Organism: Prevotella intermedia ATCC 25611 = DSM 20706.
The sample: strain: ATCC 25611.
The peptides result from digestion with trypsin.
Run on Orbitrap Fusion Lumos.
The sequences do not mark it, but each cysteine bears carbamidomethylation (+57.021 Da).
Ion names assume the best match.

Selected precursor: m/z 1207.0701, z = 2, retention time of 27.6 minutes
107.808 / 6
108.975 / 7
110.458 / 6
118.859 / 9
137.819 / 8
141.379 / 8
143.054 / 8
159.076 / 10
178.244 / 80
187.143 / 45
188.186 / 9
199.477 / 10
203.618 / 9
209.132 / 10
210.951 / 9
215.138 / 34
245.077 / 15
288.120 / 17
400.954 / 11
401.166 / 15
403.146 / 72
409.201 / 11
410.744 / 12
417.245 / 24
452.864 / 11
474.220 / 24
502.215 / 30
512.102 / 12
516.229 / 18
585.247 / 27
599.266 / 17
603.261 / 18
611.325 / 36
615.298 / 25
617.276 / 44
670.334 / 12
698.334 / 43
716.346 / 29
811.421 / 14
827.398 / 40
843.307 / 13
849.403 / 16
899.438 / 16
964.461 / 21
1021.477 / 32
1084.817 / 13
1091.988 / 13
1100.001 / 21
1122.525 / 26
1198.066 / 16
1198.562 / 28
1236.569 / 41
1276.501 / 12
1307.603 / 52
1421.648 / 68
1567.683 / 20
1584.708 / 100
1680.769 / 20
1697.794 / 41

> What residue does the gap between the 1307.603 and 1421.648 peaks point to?
With a residue mass of 114.043, asparagine (N) matches the gap of 114.045.

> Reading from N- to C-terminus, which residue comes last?
K, lysine.

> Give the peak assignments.
| m/z | ion |
|---|---|
| 417.245 | y4 |
| 611.325 | y6 |
| 827.398 | y8 |
| 964.461 | y9 |
| 1021.477 | y10 |
| 1122.525 | y11 |
| 1236.569 | y12 |
| 1307.603 | y13 |
| 1421.648 | y14 |
| 1584.708 | y15 |
| 1697.794 | y16 |
| 849.403 | y16(2+) |
| 1100.001 | y21(2+) |
| 215.138 | b2 |
| 617.276 | b6 |
| 716.346 | b7 |
| 1567.683 | y15-NH3 |
| 1680.769 | y16-NH3 |
| 599.266 | b6-H2O |
| 698.334 | b7-H2O |
| 811.421 | b8-H2O |
| 187.143 | a2 |
| 1198.066 | precursor-H2O(2+) |
| 1198.562 | precursor-NH3(2+) |
| 159.076 | internal-TG |
| 245.077 | internal-ED |
| 288.120 | internal-TGE |
| 401.166 | internal-GEDV |
| 403.146 | internal-TGED |

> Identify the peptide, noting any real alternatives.
TITGEDVIYNANTGHSEGHGNVK
ID confidence: 0.99
Other possibilities: -